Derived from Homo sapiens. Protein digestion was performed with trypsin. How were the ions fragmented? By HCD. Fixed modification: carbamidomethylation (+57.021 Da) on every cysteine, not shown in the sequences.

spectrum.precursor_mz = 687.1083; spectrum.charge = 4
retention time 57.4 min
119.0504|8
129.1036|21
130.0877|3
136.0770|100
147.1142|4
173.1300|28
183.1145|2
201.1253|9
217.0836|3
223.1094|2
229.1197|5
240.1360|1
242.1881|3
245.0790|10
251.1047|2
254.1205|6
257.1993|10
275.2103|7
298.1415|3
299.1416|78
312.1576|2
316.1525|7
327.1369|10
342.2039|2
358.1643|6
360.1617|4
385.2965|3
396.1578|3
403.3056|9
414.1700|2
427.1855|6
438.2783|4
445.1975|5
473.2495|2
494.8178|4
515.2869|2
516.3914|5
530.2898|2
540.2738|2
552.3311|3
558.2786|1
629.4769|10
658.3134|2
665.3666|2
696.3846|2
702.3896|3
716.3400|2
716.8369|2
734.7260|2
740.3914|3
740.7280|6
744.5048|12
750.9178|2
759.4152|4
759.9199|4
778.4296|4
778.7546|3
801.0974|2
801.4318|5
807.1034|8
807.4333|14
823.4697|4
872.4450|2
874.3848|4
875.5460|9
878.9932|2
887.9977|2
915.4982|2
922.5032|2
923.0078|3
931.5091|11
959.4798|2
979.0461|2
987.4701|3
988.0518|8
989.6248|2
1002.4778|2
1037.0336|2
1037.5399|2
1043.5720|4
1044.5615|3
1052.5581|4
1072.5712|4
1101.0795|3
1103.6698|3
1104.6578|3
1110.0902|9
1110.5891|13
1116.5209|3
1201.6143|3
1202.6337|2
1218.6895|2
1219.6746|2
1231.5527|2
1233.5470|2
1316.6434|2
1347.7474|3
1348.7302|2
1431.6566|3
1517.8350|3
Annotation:
- immonium Y, 136.0770
- a2, 299.1416
- int. SL-CO, 173.1300
- y1-H2O, 129.1036
- y21+++ iso1, 807.4333
- y19++ iso1, 1110.5891
- y6, 744.5048
- y16++, 931.5091
- y2-H2O, 257.1993
- int. DE, 245.0790
- b2, 327.1369
- y5, 629.4769
- y7, 875.5460
- int. SL, 201.1253
- y19++, 1110.0902
- y3, 403.3056
- y21+++, 807.1034
- y17++, 988.0518
- int. SLD, 316.1525
- y2, 275.2103
- int. LDE, 358.1643
- y19+++ iso1, 740.7280
- y4, 516.3914
- int. LD, 229.1197
- int. SLDE, 445.1975
- y8++, 494.8178
- y13++ iso1, 759.9199
- y1, 147.1142
- y13++, 759.4152
- int. DLM, 360.1617
- y14++, 823.4697
- y7++, 438.2783
- y18-H2O++, 1043.5720
- y13, 1517.8350
- b3-H2O, 396.1578
- y9, 1103.6698
- y3-H2O, 385.2965
- y16-H2O++ iso1, 923.0078
- int. IK, 242.1881
- int. SE, 217.0836
- y19-H2O++, 1101.0795
- y1-NH3, 130.0877
- y9++, 552.3311
- y19+++, 740.3914
- int. SLD-H2O, 298.1415
- y13-NH3++, 750.9178
- int. YS, 251.1047
- y17-H2O++, 979.0461
- int. YS-CO, 223.1094
- b3, 414.1700
- y16-H2O++, 922.5032
- y15-H2O++, 878.9932
- y10, 1218.6895
- int. LMDL, 473.2495
- int. DLI, 342.2039
- y11-H2O++, 665.3666
- int. SL-H2O, 183.1145
- y15++, 887.9977
What it could be:
1) YYSLDELSEKGIEDDLMDLIKKK [almost certain]
Precursor error: +7.7 ppm; Matched intensity: 81%; Cleavages seen: 18 of 22; Source protein: Serine/threonine-protein phosphatase CPPED1 (CPPED1, Q9BRF8); Neutral mass: 2744.404 Da